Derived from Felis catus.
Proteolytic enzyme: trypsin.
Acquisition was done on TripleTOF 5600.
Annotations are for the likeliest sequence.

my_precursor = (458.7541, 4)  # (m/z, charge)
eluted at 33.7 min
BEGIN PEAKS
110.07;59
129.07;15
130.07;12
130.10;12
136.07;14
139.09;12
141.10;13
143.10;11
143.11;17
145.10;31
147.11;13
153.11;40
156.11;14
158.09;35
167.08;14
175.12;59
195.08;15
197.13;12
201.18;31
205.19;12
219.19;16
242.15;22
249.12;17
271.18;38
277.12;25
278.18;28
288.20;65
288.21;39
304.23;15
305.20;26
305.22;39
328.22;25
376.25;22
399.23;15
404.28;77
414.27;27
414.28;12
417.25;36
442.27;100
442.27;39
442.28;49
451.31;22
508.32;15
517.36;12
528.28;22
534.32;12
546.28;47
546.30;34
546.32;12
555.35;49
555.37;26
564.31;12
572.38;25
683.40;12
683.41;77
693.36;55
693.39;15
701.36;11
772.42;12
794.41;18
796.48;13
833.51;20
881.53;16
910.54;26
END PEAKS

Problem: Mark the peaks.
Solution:
y1 +R	175.12
y2 +L	288.20
y3 +E	417.25
y4 +E	546.28
y5 +F	693.36
y6 +T	794.41
b1 +[iTRAQ8plex]-H	442.27
b2 +L	555.35
b2 2+	278.18
b3 +Q	683.41
b4 +I	796.48
b5 +N	910.54
y1-NH3	158.09
y2-NH3	271.18
y3-H2O	399.23
y4-H2O	528.28
a1	414.28
imm H	110.07

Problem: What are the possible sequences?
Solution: [iTRAQ8plex]-HLQINQTFEELR [0.99]

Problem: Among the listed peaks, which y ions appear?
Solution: y1, y2, y3, y4, y5 and y6.

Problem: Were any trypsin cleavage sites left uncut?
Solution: None present.

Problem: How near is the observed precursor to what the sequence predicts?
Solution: That is an error of -1.2 ppm, since the calculated m/z is 458.7547.

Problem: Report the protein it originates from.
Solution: Signal transducer and activator of transcription (STAT5A, A0ABI7Z4B9), residues 141 to 152 (other genes whose proteins hold it: 1).